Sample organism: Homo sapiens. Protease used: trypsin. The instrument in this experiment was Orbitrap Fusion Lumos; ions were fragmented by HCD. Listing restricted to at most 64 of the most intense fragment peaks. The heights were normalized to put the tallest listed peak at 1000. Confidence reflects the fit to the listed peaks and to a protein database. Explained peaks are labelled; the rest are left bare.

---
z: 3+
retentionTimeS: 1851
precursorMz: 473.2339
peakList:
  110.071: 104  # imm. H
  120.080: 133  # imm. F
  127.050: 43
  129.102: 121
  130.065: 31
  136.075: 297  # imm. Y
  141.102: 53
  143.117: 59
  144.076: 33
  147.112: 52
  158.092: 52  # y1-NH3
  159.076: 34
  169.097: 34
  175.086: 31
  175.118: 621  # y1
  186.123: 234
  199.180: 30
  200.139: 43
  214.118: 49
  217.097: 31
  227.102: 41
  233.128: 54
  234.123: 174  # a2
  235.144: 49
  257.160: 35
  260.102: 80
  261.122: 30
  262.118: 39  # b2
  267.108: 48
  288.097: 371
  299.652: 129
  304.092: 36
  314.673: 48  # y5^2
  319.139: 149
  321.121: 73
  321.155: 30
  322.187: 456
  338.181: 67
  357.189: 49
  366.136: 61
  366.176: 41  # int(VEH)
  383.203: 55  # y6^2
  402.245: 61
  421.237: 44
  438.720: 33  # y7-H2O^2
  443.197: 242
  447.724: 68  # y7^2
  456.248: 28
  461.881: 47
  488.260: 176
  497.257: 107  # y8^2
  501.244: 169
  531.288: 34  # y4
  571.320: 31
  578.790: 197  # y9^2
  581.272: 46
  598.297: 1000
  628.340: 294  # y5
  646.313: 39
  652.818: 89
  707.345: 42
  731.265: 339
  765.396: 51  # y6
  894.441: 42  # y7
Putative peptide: NFYVEHPE[Carbamidomethyl]VAR
Match confidence: long shot
Alternatives: nothing close
Observed mass: 1416.680 Da